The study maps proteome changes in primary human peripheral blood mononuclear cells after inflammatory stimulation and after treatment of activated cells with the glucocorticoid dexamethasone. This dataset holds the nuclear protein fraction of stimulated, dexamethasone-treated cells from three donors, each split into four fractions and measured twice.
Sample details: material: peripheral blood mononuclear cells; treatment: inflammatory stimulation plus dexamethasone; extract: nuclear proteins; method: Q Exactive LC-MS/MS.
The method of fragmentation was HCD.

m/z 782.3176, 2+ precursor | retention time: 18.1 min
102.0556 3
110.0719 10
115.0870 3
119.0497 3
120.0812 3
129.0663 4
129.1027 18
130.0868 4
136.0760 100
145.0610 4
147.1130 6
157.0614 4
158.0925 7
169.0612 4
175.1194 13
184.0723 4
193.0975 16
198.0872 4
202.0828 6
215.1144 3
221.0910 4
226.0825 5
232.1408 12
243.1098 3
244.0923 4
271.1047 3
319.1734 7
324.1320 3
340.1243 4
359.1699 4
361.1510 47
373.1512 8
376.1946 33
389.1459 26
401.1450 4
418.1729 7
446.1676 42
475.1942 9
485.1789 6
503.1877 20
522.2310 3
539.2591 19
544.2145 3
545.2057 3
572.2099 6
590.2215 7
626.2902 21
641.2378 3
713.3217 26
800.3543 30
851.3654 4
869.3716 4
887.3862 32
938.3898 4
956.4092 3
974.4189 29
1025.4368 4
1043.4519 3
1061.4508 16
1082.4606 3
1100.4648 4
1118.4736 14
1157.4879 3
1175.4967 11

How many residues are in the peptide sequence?
17 residues long.

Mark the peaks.
imm. Y at 136.0760, a4 at 361.1510, b5 at 446.1676, y4 at 376.1946, y9 at 887.3862, y8 at 800.3543, y10 at 974.4189, b4 at 389.1459, y7 at 713.3217, y6 at 626.2902, b6 at 503.1877, y5 at 539.2591, int(GY-CO) at 193.0975, y11 at 1061.4508, y12 at 1118.4736, y1 at 175.1194, y2 at 232.1408, y13 at 1175.4967, a6 at 475.1942, a5 at 418.1729, b7 at 590.2215, y3 at 319.1734, y1-NH3 at 158.0925, b6-H2O at 485.1789, b7-H2O at 572.2099, int(GGS) at 202.0828, b3 at 226.0825, y4-NH3 at 359.1699, int(GY) at 221.0910, int(GGS-H2O) at 184.0723, int(GS) at 145.0610, b2 at 169.0612, y12-H2O at 1100.4648, a3 at 198.0872, y9-H2O at 869.3716, y2-NH3 at 215.1144, y13-H2O at 1157.4879, y5-NH3 at 522.2310, y10-H2O at 956.4092

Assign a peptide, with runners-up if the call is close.
(-17.03)-QGGYGGSSSSSSYGSGR
Confidence in the match: firm, 99%

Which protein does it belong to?
Heterogeneous nuclear ribonucleoprotein A1 (HNRNPA1, P09651), residues 354 to 370; number of other genes with the same peptide: 1.